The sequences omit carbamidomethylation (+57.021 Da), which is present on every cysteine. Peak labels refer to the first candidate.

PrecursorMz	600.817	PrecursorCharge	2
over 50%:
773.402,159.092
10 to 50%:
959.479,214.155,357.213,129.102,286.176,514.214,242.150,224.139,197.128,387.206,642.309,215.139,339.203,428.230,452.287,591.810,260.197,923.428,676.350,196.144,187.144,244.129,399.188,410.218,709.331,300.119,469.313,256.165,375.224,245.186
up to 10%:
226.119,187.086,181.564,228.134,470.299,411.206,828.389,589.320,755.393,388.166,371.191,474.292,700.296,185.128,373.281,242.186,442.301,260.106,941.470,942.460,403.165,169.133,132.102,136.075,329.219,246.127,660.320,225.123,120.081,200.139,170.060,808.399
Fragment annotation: y1 at 132.102; W immonium at 159.092; a2 at 214.155; b2-H2O at 224.139; b2-NH3 at 225.123; b2 at 242.150; y2-H2O at 242.186; int(DK) at 244.129; y2 at 260.197; int(PSD) at 300.119; y3-H2O at 357.213; y3 at 375.224; y7++ at 387.206; int(PSDV) at 399.188; b3-H2O at 410.218; b3-NH3 at 411.206; b3 at 428.230; y4 at 474.292; int(PSDVD) at 514.214; y5 at 589.320; precursor-H2O++ at 591.810; int(PSDVDK) at 642.309; y6 at 676.350; b6-H2O at 709.331; y7-H2O at 755.393; y7 at 773.402; b7-H2O at 808.399; b8-H2O at 923.428; y8-H2O at 941.470; y8-NH3 at 942.460; y8 at 959.479
Candidates:
  QLWPSDVDKL | 0.99
PTMs: none
Bonds covered: 8 of 9
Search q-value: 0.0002
Measured neutral mass: 1199.619 Da

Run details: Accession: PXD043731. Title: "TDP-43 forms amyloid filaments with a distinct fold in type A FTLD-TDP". The sample under study is from Homo sapiens. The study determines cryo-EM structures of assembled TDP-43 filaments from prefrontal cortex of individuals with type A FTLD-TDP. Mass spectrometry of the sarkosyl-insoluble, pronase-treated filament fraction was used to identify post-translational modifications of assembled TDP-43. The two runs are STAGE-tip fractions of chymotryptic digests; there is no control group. Enzyme: chymotrypsin. Instrument and fragmentation method: Orbitrap Eclipse, HCD.